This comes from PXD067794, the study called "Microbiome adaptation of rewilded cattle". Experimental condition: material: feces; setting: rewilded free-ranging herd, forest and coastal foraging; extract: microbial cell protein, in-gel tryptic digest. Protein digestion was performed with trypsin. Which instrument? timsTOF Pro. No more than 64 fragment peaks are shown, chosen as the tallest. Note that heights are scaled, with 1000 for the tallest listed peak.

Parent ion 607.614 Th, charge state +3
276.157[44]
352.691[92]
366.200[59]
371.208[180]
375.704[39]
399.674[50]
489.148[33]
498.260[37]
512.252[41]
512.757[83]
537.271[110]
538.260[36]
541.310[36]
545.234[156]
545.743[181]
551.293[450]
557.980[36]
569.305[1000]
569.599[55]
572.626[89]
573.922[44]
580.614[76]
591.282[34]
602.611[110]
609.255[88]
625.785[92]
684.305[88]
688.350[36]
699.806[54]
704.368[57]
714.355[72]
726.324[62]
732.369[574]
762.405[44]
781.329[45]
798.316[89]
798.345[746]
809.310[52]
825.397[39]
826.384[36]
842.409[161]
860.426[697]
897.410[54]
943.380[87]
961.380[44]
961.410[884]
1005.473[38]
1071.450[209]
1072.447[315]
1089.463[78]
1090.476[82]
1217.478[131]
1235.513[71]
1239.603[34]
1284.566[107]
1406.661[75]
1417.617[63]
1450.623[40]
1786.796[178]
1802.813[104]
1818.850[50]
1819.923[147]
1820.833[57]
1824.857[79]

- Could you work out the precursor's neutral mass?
  Result 1819.820 Da; calc: (m/z − 1.00728) × 3.

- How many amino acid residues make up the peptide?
  14 residues long.

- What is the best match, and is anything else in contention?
  DRVPTYQYNM[+15.9949]NFEK
Confidence in the match: 99%

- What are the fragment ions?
  276.157: y2
371.208: b3
399.674: y6^2+
512.252: b8^2+
537.271: y4
541.310: a5
545.234: y8^2+
551.293: b5-H2O
569.305: b5
684.305: y5
699.806: b11^2+
714.355: b6-H2O
732.369: b6
781.329: y6-NH3
798.345: y6
842.409: b7-H2O
860.426: b7
897.410: y7-CH4SO
943.380: y7-H2O
961.410: y7
1005.473: b8-H2O
1071.450: y8-H2O
1072.447: y8-NH3
1089.463: y8
1235.513: y9-NH3
1284.566: b10
1450.623: y11
1820.833: precursor

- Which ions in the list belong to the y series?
  y2, y4, y5, y6, y7, y8 and y11.

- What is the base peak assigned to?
  m/z 569.305 is due to b5, that is, the first 5 residues (DRVPT), charge 1+.

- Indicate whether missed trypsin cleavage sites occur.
  1 missed: after R2.